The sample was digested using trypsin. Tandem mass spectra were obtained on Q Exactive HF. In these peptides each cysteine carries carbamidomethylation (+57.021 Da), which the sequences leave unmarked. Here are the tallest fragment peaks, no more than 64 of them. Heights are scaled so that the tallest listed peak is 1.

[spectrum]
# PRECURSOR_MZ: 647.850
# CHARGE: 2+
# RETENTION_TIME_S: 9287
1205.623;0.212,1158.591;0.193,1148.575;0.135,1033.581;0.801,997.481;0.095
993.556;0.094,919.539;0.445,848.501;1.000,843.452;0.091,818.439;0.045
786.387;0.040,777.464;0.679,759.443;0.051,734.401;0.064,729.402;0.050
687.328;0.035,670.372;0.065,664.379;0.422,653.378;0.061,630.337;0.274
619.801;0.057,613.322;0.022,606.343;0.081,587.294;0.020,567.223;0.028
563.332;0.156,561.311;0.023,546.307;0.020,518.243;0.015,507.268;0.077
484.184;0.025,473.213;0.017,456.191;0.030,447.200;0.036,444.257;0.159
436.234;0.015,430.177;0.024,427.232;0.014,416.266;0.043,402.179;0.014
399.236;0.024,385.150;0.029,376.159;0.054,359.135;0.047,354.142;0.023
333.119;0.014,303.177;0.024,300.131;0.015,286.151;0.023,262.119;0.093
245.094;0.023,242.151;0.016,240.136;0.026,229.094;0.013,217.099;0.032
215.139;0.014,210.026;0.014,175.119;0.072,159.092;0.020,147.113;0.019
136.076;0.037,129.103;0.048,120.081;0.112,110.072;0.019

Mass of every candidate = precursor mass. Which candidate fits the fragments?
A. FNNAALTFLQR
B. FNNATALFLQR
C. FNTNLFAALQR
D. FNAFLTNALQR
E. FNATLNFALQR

Pick A, FNNAALTFLQR. Matched b and y fragment ions: 13 for A, 10 for B, 5 for C, 5 for D and 5 for E.

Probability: 99%
Explained peaks:
* 120.081 = Imm-F
* 175.119 = y1
* 215.139 = int(LT)
* 229.094 = int(NN)
* 242.151 = int(LQ)
* 245.094 = b2-NH3
* 262.119 = b2
* 286.151 = y2-NH3
* 300.131 = int(NNA)
* 303.177 = y2
* 359.135 = b3-NH3
* 376.159 = b3
* 399.236 = y3-NH3
* 416.266 = y3
* 430.177 = b4-NH3
* 447.200 = b4
* 518.243 = b5
* 546.307 = y4-NH3
* 563.332 = y4
* 664.379 = y5
* 777.464 = y6
* 848.501 = y7
* 919.539 = y8
* 1033.581 = y9